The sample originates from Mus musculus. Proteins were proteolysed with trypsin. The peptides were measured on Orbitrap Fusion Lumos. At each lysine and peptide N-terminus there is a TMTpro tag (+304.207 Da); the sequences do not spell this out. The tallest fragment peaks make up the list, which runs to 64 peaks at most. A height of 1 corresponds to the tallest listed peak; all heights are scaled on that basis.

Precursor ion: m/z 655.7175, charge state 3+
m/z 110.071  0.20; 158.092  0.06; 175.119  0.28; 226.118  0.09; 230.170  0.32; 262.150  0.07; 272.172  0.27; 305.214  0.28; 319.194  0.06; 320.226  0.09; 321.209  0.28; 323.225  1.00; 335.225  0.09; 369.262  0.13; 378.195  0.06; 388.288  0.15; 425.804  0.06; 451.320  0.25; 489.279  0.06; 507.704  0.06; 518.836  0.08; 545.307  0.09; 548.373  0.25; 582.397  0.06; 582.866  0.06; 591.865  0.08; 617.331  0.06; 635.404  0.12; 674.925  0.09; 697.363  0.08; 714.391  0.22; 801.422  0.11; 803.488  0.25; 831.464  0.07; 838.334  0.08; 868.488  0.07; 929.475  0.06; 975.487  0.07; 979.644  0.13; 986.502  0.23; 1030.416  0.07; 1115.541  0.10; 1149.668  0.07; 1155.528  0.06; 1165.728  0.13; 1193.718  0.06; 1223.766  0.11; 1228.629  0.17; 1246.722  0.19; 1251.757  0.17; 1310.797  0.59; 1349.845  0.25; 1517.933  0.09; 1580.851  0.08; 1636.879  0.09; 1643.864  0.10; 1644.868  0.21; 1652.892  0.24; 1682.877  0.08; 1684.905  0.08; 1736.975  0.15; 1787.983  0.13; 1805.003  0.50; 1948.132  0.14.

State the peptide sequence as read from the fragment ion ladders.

From precursor m/z 655.7175 and charge 3+, the neutral mass comes to 1964.131 Da.

Beginning at water plus a proton (19.018), read the y ions from the C-terminus:
y1 175.119: +156.101 = R
y2 262.150: +87.031 = S
y4 489.279: +227.129 = a gap consistent with A + R, or L/I + N, or Q + V
y5 617.331: +128.052 = Q
y6 714.391: +97.060 = P
y7 801.422: +87.031 = S
y8 929.475: +128.053 = Q
y9 986.502: +57.027 = G
y10 1115.541: +129.039 = E
y11 1228.629: +113.088 = L/I
Delta mass, final y ion to intact peptide (MH+): 736.51 = K(+304.21) with the terminal +304.21

b series (read from the N-terminus; start 1.007, a proton):
b? 979.644: +978.637 = a gap, left open
b? 1251.757: +272.113 = a gap, left open

So far the sequence reads KLEGQSPQ<gap 227.129>SR, with masses in place of the unread parts. I and L are not distinguished.

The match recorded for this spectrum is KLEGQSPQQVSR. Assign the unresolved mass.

227.129: QV, 227.127 by calculation
Whole peptide: calculated 1964.130 Da, measured 1964.131.

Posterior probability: 99%
Assigned peaks: 175.119: y1, 262.150: y2, 489.279: y4, 617.331: y5, 714.391: y6, 801.422: y7, 929.475: y8, 986.502: y9, 1115.541: y10, 1228.629: y11, 369.262: b1 2+, 425.804: b2 2+, 979.644: b3, 518.836: b4 2+, 582.866: b5 2+, 1251.757: b6, 158.092: y1-NH3, 697.363: y6-NH3, 1223.766: a6, 305.214: tag ion